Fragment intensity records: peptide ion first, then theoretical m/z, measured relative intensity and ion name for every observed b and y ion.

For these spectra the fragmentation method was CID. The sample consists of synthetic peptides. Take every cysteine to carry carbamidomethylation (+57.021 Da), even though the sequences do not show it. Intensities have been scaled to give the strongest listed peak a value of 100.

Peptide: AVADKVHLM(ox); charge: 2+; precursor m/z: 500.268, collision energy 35
166.053	10 "y1+"
171.113	21 "b2+"
242.150	6 "b3+"
243.140	2 "b5++"
258.136	2 "y4++"
279.137	21 "y2+"
322.183	3 "y5++"
357.177	9 "b4+"
361.203	6 "b7++"
379.697	5 "y6++"
415.215	100 "y7++"
416.196	42 "y3+"
417.745	10 "b8++"
464.750	28 "y8++"
485.272	10 "b5+"
515.265	19 "y4+"
584.340	10 "b6+"
643.360	20 "y5+"
721.399	25 "b7+"
758.387	22 "y6+"
829.424	80 "y7+"
834.483	21 "b8+"

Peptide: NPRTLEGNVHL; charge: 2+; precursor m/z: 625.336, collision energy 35
269.161	34 "y2+"
270.150	3 "y5++"
368.229	7 "y3+"
441.725	5 "b8++"
469.252	4 "b4+"
482.272	2 "y4+"
491.259	8 "b9++"
519.788	10 "y9++"
539.294	19 "y5+"
559.789	100 "b10++"
568.315	5 "y10++"
582.336	6 "b5+"
668.336	5 "y6+"
711.378	19 "b6+"
768.400	2 "b7+"
882.468	18 "y8+"
981.511	85 "b9+"
1118.570	1 "b10+"

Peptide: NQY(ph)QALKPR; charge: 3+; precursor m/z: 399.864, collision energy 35
175.119	1 "y1+"
200.637	1 "y3++"
243.109	10 "b2+"
257.179	2 "y4++"
272.172	5 "y2+"
292.698	4 "y5++"
356.727	14 "y6++"
478.242	100 "y7++"
542.271	12 "y8++"

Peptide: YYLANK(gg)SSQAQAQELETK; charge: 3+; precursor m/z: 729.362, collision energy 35
248.160	7 "y2+"
327.134	36 "b2+"
374.198	2 "y6++"
377.203	9 "y3+"
440.218	17 "b3+"
473.746	3 "y8++"
490.287	10 "y4+"
509.264	7 "y9++"
511.255	9 "b4+"
573.293	5 "y10++"
585.283	6 "b9++"
616.810	9 "y11++"
619.330	13 "y5+"
620.801	14 "b10++"
625.298	8 "b5+"
660.326	18 "y12++"
684.831	17 "b11++"
720.349	11 "b12++"
747.388	22 "y6+"
781.394	12 "y13++"
784.379	5 "b13++"
818.425	38 "y7+"
838.416	37 "y14++"
848.900	8 "b14++"
867.436	16 "b6+"
873.934	46 "y15++"
905.442	9 "b15++"
930.477	100 "y16++"
946.484	24 "y8+"
954.468	6 "b7+"
969.963	6 "b16++"
1012.008	8 "y17++"
1017.521	20 "y9+"
1020.487	5 "b17++"
1041.500	4 "b8+"
1145.580	2 "y10+"
1169.559	4 "b9+"
1232.612	2 "y11+"
1240.596	3 "b10+"
1319.644	1 "y12+"

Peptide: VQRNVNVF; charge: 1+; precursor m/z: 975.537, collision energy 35
384.235	31 "b3+"
478.266	2 "y4+"
498.278	29 "b4+"
597.347	12 "b5+"
711.390	58 "b6+"
748.410	46 "y6+"
810.458	100 "b7+"
876.469	7 "y7+"

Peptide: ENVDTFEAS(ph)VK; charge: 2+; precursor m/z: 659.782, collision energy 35
244.093	12 "b2+"
246.181	4 "y2+"
343.161	12 "b3+"
380.667	2 "y6++"
413.180	58 "y3+"
431.191	2 "y7++"
458.188	4 "b4+"
484.217	45 "y4+"
488.705	3 "y8++"
538.239	14 "y9++"
559.236	8 "b5+"
595.260	36 "y10++"
613.259	43 "y5+"
706.304	4 "b6+"
760.328	84 "y6+"
835.347	8 "b7+"
861.375	52 "y7+"
906.384	10 "b8+"
976.402	100 "y8+"
1075.471	23 "y9+"
1172.451	2 "b10+"

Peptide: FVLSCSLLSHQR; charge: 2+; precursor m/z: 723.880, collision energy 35
247.144	11 "b2+"
303.178	15 "y2+"
360.228	5 "b3+"
377.222	2 "y6++"
420.738	2 "y7++"
440.236	24 "y3+"
447.260	6 "b4+"
500.753	8 "y8++"
527.268	86 "y4+"
544.269	27 "y9++"
600.811	100 "y10++"
607.291	3 "b5+"
636.824	1 "b11++"
640.353	41 "y5+"
650.346	10 "y11++"
694.323	5 "b6+"
753.437	17 "y6+"
807.407	8 "b7+"
840.469	35 "y7+"
920.491	7 "b8+"
1000.499	31 "y8+"
1007.523	3 "b9+"
1087.531	43 "y9+"
1144.582	8 "b10+"
1200.615	24 "y10+"
1272.641	7 "b11+"

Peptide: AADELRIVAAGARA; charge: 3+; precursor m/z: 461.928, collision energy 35
143.081	3 "b2+"
187.611	1 "y4++"
223.130	5 "y5++"
246.156	1 "y2+"
258.108	9 "b3+"
308.182	5 "y7++"
317.193	6 "y3+"
328.672	7 "b6++"
364.724	3 "y8++"
374.215	60 "y4+"
385.214	21 "b7++"
387.151	6 "b4+"
434.748	100 "b8++"
442.775	15 "y9++"
445.252	84 "y5+"
470.267	21 "b9++"
499.317	9 "y10++"
500.235	7 "b5+"
505.785	66 "b10++"
516.289	72 "y6+"
534.296	10 "b11++"
563.838	9 "y11++"
569.814	3 "b12++"
615.357	7 "y7+"
621.352	63 "y12++"
647.865	3 "b13++"
656.336	6 "b6+"
728.441	3 "y8+"
769.420	15 "b7+"
868.489	8 "b8+"
939.526	4 "b9+"

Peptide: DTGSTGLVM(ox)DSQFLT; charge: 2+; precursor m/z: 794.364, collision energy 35
361.135	6 "b4+"
380.218	12 "y3+"
508.277	12 "y4+"
519.205	6 "b6+"
595.309	12 "y5+"
632.289	44 "b7+"
710.336	19 "y6+"
731.357	75 "b8+"
857.371	75 "y7+"
878.392	25 "b9+"
956.439	56 "y8+"
993.419	19 "b10+"
1080.451	19 "b11+"
1126.545	12 "y10+"
1208.510	69 "b12+"
1227.593	12 "y11+"
1355.578	100 "b13+"

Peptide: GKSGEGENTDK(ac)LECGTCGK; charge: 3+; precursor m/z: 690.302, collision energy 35
204.134	2 "y2+"
258.624	1 "b6++"
330.177	1 "b4+"
341.636	5 "y6++"
364.165	13 "y3+"
406.157	5 "y7++"
430.691	1 "b9++"
459.220	5 "b5+"
462.699	12 "y8++"
465.213	11 "y4+"
488.204	6 "b10++"
516.241	2 "b6+"
522.234	41 "y5+"
547.752	18 "y9++"
573.257	20 "b11++"
605.266	5 "y10++"
629.799	30 "b12++"
645.284	12 "b7+"
655.789	5 "y11++"
682.265	68 "y6+"
694.320	1 "b13++"
712.811	7 "y12++"
759.327	6 "b8+"
774.336	20 "b14++"
777.332	1 "y13++"
802.846	4 "b15++"
805.843	7 "y14++"
811.307	100 "y7+"
853.370	10 "b16++"
860.374	5 "b9+"
870.364	2 "y15++"
898.875	2 "y16++"
924.391	58 "y8+"
933.386	25 "b17++"
942.391	9 "y17++"
961.896	6 "b18++"
975.401	11 "b10+"
1094.497	9 "y9+"
1145.507	10 "b11+"
1209.524	2 "y10+"
1258.591	9 "b12+"
1387.634	2 "b13+"

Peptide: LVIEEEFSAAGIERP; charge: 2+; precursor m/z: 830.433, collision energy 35
272.172	3 "y2+"
401.214	5 "y3+"
514.298	4 "y4+"
571.320	17 "y5+"
584.329	1 "b5+"
642.357	11 "y6+"
713.372	11 "b6+"
724.357	4 "y13++"
772.901	100 "b14++"
773.891	3 "y14++"
800.426	12 "y8+"
860.440	5 "b7+"
947.472	9 "b8+"
1018.509	6 "b9+"
1076.537	3 "y10+"
1089.546	13 "b10+"
1146.568	4 "b11+"
1205.580	2 "y11+"
1259.652	9 "b12+"
1334.622	1 "y12+"
1388.694	6 "b13+"
1544.796	3 "b14+"

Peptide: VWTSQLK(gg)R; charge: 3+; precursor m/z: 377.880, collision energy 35
175.119	5 "y1+"
209.132	1 "y2++"
265.674	3 "y3++"
286.155	35 "b2+"
329.703	3 "y4++"
387.203	2 "b3+"
417.257	20 "y2+"
423.743	100 "y6++"
474.235	1 "b4+"
516.783	24 "y7++"
530.341	12 "y3+"
602.293	6 "b5+"
658.399	3 "y4+"
745.432	2 "y5+"